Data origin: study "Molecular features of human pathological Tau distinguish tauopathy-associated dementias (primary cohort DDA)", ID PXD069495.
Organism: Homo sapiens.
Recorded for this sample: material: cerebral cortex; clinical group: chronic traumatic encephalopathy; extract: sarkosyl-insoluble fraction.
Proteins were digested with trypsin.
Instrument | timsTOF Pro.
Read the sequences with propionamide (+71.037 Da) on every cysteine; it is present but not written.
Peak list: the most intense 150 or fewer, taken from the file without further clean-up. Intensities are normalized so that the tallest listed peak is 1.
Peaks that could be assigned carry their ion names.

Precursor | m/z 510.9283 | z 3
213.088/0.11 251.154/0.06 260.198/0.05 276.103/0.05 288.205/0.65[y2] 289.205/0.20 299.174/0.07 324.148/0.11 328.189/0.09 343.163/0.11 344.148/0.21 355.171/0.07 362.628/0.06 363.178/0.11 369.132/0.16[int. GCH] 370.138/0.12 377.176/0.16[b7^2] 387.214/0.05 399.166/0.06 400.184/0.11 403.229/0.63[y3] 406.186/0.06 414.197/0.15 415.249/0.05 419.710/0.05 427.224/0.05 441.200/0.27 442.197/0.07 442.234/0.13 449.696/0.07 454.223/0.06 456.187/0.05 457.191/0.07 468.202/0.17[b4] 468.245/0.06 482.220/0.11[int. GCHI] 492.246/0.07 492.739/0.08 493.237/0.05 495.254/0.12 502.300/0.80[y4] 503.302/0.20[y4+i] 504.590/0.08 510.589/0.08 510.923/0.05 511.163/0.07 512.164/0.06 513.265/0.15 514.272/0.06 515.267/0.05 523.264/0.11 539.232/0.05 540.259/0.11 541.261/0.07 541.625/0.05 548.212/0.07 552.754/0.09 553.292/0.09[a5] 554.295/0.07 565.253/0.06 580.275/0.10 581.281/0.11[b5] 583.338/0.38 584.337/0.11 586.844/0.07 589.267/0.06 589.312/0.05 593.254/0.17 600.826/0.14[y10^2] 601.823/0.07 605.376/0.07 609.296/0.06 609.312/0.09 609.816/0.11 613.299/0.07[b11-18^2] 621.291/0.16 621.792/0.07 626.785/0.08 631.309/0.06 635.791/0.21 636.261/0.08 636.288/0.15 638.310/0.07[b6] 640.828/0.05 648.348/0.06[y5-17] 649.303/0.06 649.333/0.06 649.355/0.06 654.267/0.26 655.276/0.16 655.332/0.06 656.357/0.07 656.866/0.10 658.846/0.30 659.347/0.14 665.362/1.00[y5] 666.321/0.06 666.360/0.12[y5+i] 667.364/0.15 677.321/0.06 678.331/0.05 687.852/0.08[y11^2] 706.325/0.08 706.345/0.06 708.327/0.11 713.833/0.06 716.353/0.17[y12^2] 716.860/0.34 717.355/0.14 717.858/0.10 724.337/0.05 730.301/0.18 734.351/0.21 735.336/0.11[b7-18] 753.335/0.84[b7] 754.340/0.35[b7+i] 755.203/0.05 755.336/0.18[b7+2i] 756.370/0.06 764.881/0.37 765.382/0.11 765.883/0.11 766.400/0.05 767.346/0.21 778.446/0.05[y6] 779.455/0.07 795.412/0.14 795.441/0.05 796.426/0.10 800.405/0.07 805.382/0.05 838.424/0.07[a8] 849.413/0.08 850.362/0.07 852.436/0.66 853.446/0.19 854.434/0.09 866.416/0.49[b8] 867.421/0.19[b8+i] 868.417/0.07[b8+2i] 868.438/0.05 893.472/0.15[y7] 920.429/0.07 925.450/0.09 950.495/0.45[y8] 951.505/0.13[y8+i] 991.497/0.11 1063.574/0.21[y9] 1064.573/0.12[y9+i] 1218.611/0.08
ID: VGCHIGDLYVDLR - almost certain, 99%
Elemental formula: C67H107N19O20S; Calculated mass: 1529.7660 Da; Bonds covered: 11 of 12; Measured neutral mass: 1529.763 Da
Likely also present: VDINAPDVEVHGPDWHLK [z=4] - y2 260.198, b3 328.189, b5 513.265, y4 583.338, y6 795.412, y7 852.436